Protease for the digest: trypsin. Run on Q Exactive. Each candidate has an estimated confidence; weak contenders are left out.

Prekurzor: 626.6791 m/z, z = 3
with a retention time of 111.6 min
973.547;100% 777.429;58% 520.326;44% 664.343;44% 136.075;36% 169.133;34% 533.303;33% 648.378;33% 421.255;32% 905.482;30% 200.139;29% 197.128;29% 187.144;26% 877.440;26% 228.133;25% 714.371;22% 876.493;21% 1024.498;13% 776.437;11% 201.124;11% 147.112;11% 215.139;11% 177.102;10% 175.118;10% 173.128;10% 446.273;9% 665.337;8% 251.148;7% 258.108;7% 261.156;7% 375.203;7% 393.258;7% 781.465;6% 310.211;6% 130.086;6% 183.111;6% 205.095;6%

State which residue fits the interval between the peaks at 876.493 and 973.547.
Difference 97.054, in line with proline (P) (residue mass 97.053).

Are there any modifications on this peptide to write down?
None to report.

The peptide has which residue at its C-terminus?
That is arginine (R).

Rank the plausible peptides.
1. HIGIVQQEPVLMSGTIR	99%

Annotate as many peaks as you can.
973.547 y(9)+, 777.429 y(7)+, 520.326 b(5)+, 664.343 y(6)+, 169.133 int(PV-CO), 533.303 y(5)+, 648.378 b(6)+, 421.255 b(4)+, 905.482 b(8)+, 200.139 int(VQ-CO), 197.128 int(PV), 187.144 int(TI-CO), 228.133 int(VQ), 876.493 y(8)+, 776.437 b(7)+, 215.139 int(TI), 175.118 y(1)+, 446.273 y(4)+, 251.148 b(2)+, 258.108 int(QE), 393.258 a(4)+, 310.211 int(PVL)

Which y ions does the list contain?
y1, y4, y5, y6, y7, y8 and y9.

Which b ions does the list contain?
b2, b4, b5, b6, b7 and b8.

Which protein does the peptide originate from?
ATP-dependent permease MDL2, mitochondrial (MDL2, P33311), residues 523 to 539.